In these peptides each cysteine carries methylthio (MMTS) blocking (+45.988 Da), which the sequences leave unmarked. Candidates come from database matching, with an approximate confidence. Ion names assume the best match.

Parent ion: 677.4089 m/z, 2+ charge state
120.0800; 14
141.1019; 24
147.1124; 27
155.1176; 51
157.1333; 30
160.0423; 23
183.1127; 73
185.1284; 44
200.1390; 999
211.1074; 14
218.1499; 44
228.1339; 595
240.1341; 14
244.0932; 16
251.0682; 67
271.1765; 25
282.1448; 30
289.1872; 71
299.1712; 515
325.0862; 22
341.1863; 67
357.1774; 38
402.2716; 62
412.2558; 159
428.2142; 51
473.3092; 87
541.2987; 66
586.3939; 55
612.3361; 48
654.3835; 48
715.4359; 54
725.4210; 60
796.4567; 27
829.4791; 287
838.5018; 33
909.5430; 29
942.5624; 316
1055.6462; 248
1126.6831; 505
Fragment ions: 147.1124: y1 +K, 218.1499: y2 +A, 289.1872: y3 +A, 402.2716: y4 +L, 473.3092: y5 +A, 586.3939: y6 +I, 715.4359: y7 +E, 829.4791: y8 +N, 942.5624: y9 +I, 1055.6462: y10 +L, 1126.6831: y11 +A, 228.1339: b2 +NI, 299.1712: b3 +A, 412.2558: b4 +L, 211.1074: b2-NH3, 282.1448: b3-NH3, 200.1390: a2, 271.1765: a3, 157.1333: IA-CO internal, 185.1284: IA internal, 244.0932: NE internal, 357.1774: INE internal, 428.2142: NEIA internal
Top hit: NIALINEIALAAK (confident)
Molecular formula: C61H108N16O18
Calculated monoisotopic mass: 1352.8028 Da
Precursor mass error: +0.4 ppm
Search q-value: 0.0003
Protein match: Spherulation-specific family 4 (HPBE_LOCUS22514, A0A183GIP3)
Order taken from the database: N1-I2

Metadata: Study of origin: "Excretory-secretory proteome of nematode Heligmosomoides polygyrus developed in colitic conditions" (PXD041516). Origin (species): Heligmosomoides polygyrus bakeri. Sample conditions: material: excretory-secretory products; time: L4 stage (6 days post infection). Proteins were proteolysed with trypsin. Source instrument: LTQ Orbitrap Elite.